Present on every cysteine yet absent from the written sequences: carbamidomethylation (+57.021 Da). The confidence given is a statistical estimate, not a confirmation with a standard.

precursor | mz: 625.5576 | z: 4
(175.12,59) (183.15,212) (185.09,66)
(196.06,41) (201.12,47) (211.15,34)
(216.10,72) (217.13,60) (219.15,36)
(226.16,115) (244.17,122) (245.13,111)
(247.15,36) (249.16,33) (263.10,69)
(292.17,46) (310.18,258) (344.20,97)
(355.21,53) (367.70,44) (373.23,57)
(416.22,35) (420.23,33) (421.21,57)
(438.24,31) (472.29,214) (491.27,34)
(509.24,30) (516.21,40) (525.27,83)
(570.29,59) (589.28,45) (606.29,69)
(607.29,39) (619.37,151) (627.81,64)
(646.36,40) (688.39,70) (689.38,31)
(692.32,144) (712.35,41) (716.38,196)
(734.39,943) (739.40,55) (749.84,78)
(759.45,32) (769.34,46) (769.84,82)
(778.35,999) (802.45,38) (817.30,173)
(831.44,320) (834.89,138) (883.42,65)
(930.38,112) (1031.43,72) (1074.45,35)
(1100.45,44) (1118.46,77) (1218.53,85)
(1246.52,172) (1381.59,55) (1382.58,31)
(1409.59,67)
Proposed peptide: KPFVFDPIGDEDREDITSQYK
Reliability: 99%
Modified residues: none
Explained intensity: 76%
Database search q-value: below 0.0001
Order not fixed by the main ion series: K1-P2, R13-D15, I16-T17, Y20-K21
Ions assigned:
(175.12,59)[none] (183.15,212)[internal-PI-28] (185.09,66)[none]
(196.06,41)[none] (201.12,47)[none] (211.15,34)[internal-PI]
(216.10,72)[internal-SQ] (217.13,60)[internal-PF-28] (219.15,36)[internal-FV-28]
(226.16,115)[b2] (244.17,122)[none] (245.13,111)[internal-PF]
(247.15,36)[internal-FV] (249.16,33)[none] (263.10,69)[internal-FD]
(292.17,46)[y2-18] (310.18,258)[y2] (344.20,97)[internal-PFV]
(355.21,53)[b3-18] (367.70,44)[b6^2] (373.23,57)[b3]
(416.22,35)[b7^2] (420.23,33)[none] (421.21,57)[y3-17]
(438.24,31)[y3] (472.29,214)[b4] (491.27,34)[internal-PFVF]
(509.24,30)[internal-FVFD] (516.21,40)[none] (525.27,83)[y4]
(570.29,59)[y9^2] (589.28,45)[y15^3] (606.29,69)[internal-PFVFD]
(607.29,39)[none] (619.37,151)[b5] (627.81,64)[y10^2]
(646.36,40)[none] (688.39,70)[none] (689.38,31)[none]
(692.32,144)[y11^2] (712.35,41)[none] (716.38,196)[b6-18]
(734.39,943)[b6] (739.40,55)[y6] (749.84,78)[y12^2]
(759.45,32)[none] (769.34,46)[y13-18^2] (769.84,82)[y13-17^2]
(778.35,999)[y13^2] (802.45,38)[none] (817.30,173)[none]
(831.44,320)[b7] (834.89,138)[y14^2] (883.42,65)[y15^2]
(930.38,112)[none] (1031.43,72)[none] (1074.45,35)[none]
(1100.45,44)[none] (1118.46,77)[none] (1218.53,85)[none]
(1246.52,172)[none] (1381.59,55)[none] (1382.58,31)[none]
(1409.59,67)[none]

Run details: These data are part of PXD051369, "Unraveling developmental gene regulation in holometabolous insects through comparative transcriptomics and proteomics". The sample was taken from Bombyx mori. Experimental condition: material: whole animal; time: pupa, day 3 post-pupation; stage: pupa. Protein digestion was performed with trypsin. Fragment spectra were generated by HCD and measured on Orbitrap Exploris 480.